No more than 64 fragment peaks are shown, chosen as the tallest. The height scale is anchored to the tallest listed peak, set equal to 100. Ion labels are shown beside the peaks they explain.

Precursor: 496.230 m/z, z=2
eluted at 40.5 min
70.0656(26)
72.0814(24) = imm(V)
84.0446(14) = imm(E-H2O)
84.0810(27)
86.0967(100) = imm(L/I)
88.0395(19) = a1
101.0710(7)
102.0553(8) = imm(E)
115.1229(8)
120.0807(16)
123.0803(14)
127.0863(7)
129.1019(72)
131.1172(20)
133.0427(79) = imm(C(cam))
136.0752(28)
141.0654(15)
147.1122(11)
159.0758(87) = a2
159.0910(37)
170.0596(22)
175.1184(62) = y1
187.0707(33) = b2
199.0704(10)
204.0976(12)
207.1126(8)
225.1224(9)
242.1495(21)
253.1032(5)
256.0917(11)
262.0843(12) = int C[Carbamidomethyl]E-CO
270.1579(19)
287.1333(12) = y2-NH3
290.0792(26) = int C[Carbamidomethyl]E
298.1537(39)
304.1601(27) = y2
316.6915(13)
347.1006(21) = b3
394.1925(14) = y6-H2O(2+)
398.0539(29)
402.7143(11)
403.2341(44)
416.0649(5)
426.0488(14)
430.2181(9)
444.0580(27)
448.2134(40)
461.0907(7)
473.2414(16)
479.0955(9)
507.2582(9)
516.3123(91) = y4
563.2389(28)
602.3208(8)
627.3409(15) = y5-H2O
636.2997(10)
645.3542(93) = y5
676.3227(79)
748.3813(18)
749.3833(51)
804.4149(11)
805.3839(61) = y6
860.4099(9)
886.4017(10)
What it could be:
1. DAC[Carbamidomethyl]ELVER: very high, 99%
Mods: carbamidomethylation on C3; Chemical formula: C39H66N12O16S; Calculated monoisotopic mass: 990.4440 Da; Explained intensity: 47%; Bond coverage: 5 of 7; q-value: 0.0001; Measured neutral mass: 990.445 Da
Looks chimeric with: WKIDGSER, 2+, precursor 495.75. Ions: y4 448.2134, y5 563.2389, y6 676.3227, y7 804.4149

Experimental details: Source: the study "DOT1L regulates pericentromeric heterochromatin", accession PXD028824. The biological source of the sample is Mus musculus. The sample: material: embryonic stem cells. Digestion of the proteins employed trypsin. Analysis was carried out on Q Exactive Plus.